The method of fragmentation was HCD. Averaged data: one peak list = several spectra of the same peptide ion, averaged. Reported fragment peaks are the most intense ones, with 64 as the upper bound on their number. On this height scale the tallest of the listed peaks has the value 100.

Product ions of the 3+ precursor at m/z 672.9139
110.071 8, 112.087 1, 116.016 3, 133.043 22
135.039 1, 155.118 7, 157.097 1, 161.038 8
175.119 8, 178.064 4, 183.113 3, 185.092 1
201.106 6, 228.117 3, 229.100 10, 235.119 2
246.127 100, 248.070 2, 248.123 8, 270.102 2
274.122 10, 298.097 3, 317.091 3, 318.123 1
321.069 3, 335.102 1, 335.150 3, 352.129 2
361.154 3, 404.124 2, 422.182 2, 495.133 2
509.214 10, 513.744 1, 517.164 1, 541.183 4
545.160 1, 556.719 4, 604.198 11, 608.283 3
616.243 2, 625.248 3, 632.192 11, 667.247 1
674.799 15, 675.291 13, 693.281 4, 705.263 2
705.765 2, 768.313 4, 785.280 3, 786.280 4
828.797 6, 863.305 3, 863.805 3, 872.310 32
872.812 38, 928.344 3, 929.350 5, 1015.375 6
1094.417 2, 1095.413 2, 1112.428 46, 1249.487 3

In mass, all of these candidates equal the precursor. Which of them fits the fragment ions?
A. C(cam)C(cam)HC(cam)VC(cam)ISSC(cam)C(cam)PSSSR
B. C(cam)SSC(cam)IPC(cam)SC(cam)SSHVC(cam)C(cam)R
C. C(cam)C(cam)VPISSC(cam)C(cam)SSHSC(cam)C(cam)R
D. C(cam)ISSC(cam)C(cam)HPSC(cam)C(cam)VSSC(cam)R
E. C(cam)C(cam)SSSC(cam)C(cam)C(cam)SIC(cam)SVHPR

Final answer: D, C(cam)ISSC(cam)C(cam)HPSC(cam)C(cam)VSSC(cam)R.

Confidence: very strong
Ion assignments:
246.127 a2
1112.428 y9
872.812 y14²⁺ isotope
872.310 y14²⁺
133.043 a1
509.214 y4
274.122 b2
110.071 imm H
175.119 y1
828.797 y13²⁺
1015.375 y8
768.313 y6
556.719 y9²⁺
863.805 y14-NH3²⁺
608.283 y5
785.280 y12²⁺
928.344 y7
1249.487 y10
298.097 int C(cam)H
361.154 b3
335.150 y2
625.248 y10²⁺
317.091 int SSC(cam)-H2O
321.069 int C(cam)C(cam)
863.305 y14-H2O²⁺
422.182 y3
616.243 y10-H2O²⁺
1095.413 y9-H2O isotope
248.070 int SC(cam)
270.102 int C(cam)H-CO
495.133 int SSC(cam)C(cam)
705.765 y11²⁺ isotope
235.119 int HP
705.263 y11²⁺
1094.417 y9-H2O
318.123 y2-NH3
112.087 imm R-NH3
545.160 int SC(cam)C(cam)H
335.102 int SSC(cam)
157.097 int PS-CO
185.092 int PS